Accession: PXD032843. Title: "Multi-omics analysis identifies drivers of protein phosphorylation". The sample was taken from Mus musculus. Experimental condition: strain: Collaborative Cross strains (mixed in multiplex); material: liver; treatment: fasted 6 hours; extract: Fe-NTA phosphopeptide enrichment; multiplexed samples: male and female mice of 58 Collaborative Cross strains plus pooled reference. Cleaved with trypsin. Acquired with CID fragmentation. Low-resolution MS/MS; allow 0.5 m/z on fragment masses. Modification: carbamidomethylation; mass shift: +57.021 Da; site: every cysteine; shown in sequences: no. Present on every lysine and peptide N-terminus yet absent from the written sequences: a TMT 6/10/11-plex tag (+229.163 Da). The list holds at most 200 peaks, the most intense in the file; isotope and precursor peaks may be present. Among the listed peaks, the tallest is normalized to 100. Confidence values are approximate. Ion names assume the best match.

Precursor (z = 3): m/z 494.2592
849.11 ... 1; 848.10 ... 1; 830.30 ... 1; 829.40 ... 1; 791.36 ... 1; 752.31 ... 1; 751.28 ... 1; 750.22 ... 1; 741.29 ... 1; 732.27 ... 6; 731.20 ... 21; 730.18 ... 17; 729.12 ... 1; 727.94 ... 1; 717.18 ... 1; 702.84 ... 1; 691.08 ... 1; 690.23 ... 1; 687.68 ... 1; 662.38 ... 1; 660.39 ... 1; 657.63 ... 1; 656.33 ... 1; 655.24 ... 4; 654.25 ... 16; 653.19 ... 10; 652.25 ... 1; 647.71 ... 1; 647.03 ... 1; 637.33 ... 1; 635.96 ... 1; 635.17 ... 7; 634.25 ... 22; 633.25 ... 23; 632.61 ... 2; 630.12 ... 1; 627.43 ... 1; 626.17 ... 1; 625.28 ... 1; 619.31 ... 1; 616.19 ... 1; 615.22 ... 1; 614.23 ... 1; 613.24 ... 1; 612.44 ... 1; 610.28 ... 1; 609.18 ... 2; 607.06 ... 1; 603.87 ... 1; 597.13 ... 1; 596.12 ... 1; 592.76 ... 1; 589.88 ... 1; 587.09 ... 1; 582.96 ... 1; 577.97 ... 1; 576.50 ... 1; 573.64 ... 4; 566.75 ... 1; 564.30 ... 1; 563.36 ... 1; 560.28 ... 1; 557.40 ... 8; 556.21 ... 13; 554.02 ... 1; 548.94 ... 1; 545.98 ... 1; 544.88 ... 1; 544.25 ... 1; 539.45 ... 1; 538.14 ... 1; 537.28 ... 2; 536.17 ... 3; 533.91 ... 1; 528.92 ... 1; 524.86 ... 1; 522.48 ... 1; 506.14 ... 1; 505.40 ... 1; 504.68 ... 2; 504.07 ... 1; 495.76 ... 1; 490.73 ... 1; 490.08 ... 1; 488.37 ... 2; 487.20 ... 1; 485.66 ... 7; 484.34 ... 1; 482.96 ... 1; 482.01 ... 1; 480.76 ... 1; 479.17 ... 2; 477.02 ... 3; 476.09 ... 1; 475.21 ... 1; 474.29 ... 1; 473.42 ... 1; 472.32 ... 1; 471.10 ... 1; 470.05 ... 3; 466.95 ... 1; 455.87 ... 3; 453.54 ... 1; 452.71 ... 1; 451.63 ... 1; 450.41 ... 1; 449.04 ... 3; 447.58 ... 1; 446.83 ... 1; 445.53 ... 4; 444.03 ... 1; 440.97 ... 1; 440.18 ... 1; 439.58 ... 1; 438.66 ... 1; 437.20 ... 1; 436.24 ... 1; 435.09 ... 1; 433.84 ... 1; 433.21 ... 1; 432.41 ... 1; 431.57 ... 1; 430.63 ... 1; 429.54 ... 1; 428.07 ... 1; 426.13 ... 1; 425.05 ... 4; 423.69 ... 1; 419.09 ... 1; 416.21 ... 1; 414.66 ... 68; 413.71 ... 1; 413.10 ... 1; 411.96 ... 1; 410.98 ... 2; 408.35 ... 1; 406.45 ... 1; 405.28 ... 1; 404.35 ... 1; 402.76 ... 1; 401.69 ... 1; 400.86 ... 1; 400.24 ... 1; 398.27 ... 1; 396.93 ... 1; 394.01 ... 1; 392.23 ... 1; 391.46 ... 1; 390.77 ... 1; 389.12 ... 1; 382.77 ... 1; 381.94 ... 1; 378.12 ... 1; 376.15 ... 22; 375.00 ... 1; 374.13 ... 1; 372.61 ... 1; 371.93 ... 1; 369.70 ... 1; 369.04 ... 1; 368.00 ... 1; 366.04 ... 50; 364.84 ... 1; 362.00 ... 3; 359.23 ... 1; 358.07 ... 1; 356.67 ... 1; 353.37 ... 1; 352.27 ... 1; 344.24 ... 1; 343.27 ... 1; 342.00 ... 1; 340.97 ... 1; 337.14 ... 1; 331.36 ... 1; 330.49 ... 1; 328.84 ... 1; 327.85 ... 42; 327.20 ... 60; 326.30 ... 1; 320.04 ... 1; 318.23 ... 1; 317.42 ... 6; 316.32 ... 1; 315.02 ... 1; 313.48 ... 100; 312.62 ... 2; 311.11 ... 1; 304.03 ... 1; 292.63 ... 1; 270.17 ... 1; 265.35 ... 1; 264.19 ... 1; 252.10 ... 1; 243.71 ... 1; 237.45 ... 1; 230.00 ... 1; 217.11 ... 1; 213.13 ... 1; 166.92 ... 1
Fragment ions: y1 +K (376.15), y2 +C (536.17), y3 +P (633.25), y4 +P (730.18), y4++ (366.04), y5++ +P (414.66), b4 (654.25), b4++ (327.85), y8-H2O++ (573.64), b4-H3PO4 (556.21), b5-H3PO4 (653.19), b5-H3PO4++ (327.20), b4 iso1 (655.24)
Candidate: SGLS(ph)PPPCK, probability 99%
Chemical formula: C56[13C]8H108N13[15N]2O20PS
Theoretical neutral mass: 1479.7562 Da
Explained intensity: 54%
Organism: Mus musculus
Order not fixed by the main ion series: S1-S4